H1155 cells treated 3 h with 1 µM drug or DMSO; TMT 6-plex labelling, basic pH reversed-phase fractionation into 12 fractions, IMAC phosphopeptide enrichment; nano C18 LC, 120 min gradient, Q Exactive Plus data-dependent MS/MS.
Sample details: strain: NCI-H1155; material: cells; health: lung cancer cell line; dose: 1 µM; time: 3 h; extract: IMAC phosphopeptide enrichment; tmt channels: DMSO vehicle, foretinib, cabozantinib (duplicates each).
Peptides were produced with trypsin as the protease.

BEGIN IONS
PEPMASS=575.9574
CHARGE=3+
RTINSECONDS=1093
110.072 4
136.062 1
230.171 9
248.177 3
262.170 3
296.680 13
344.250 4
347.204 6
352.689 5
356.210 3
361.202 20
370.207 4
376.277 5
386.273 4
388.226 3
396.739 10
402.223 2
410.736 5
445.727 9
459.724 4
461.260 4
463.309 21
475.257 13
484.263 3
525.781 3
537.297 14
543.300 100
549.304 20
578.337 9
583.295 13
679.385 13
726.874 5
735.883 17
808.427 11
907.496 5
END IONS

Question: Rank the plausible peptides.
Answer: [TMT6plex]-RHS[Phospho]EVETDSK[TMT6plex] (very strong)

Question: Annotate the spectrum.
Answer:
* 110.072 = imm H
* 230.171 = intact tag
* 262.170 = b2++
* 296.680 = b3-H3PO4++
* 361.202 = b4-H3PO4++
* 376.277 = y1+
* 386.273 = b1+
* 410.736 = b5-H3PO4++
* 459.724 = b5++
* 463.309 = y2+
* 475.257 = b6-H3PO4++
* 525.781 = b7-H3PO4++
* 543.300 = p-H3PO4+++
* 578.337 = y3+
* 583.295 = b8-H3PO4++
* 679.385 = y4+
* 808.427 = y5+
* 907.496 = y6+

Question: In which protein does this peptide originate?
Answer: Cell growth-regulating nucleolar protein (LYAR, Q9NX58), residues 274 to 283.

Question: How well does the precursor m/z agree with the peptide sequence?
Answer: theoretical_mz=575.9573; error=+0.2 ppm.